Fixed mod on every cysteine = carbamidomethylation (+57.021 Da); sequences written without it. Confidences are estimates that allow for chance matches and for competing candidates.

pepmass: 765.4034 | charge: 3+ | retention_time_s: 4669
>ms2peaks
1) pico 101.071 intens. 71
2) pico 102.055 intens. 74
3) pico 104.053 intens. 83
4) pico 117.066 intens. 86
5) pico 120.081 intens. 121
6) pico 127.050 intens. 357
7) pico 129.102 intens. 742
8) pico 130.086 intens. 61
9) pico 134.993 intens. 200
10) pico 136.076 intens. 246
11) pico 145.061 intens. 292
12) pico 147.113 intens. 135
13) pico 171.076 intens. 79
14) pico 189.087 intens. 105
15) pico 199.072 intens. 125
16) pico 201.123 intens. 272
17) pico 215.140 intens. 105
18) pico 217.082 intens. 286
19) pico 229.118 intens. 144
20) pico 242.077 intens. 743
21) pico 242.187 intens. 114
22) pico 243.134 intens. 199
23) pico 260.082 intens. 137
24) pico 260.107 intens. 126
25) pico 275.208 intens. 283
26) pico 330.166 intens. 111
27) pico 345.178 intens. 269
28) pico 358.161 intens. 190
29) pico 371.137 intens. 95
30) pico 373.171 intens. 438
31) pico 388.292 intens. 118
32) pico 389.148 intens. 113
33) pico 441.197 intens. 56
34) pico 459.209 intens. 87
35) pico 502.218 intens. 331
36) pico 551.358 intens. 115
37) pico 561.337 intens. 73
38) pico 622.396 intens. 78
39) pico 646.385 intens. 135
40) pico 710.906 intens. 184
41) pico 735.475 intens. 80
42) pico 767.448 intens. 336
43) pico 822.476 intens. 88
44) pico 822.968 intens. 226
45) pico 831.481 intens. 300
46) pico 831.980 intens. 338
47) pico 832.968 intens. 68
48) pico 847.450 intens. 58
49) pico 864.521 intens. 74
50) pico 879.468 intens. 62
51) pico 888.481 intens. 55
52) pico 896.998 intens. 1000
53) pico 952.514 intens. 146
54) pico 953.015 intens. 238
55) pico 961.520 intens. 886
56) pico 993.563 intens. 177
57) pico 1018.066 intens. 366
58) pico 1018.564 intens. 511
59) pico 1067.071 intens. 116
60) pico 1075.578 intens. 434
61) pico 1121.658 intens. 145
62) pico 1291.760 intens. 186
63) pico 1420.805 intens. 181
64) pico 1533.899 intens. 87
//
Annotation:
y1	147.113
y2	275.208
y3	388.292
y4	551.358
y5	622.396
y6	735.475
y7	864.521
y8	993.563
y9	1121.658
y9++	561.337
y11	1291.760
y11++	646.385
y12	1420.805
y12++	710.906
y13	1533.899
y13++	767.448
y14++	831.481
y15++	896.998
y16++	961.520
y17++	1018.066
y18++	1075.578
b1	145.061
b3	373.171
b4	502.218
y1-H2O	129.102
y1-NH3	130.086
y14-H2O++	822.476
y14-NH3++	822.968
y15-NH3++	888.481
y16-H2O++	952.514
y16-NH3++	953.015
y18-NH3++	1067.071
b2-H2O	242.077
a1	117.066
a3	345.178
int DL-CO	201.123
int LE-CO	215.140
int DL	229.118
int LK	242.187
int LE	243.134
int MQ	260.107
int DLE	358.161
int EMQ-H2O	371.137
int EMQ	389.148
immonium Q	101.071
immonium E	102.055
immonium M	104.053
immonium Y	136.076
y14++ 13C	831.980
y17++ 13C	1018.564
Peptide: (+43.01)-TDLEMQIEGLKEELAYLKK
Probability correct: 0.99
Could also be: n/a
Formula: C101H168N24O34S | Error: +0.4 ppm | Share of listed intensity explained: 87% | Backbone bonds with an ion: 17 of 18 | Neutral mass: 2293.188 Da | Residues whose order the peaks leave open: G9-L10

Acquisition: Sample species: Homo sapiens. Deep proteome mapping of normal healthy human ureter tissue. Whole-tissue protein extract was prefractionated by OFFGel isoelectric focusing into 12 fractions, each digested and analysed separately, and the resulting proteome was compared qualitatively with urine, urinary exosome, kidney, bladder and prostate databases. Sample details: run type: fraction series; material: ureter tissue; clinical group: healthy; extract: whole tissue protein extract, OFFGel isoelectric focusing prefractionation, tryptic digest; method: Q Exactive, 120 min reversed-phase gradient, DDA; fraction: OFFGel fraction 3. Enzyme used for proteolysis: trypsin. Fragmentation by HCD.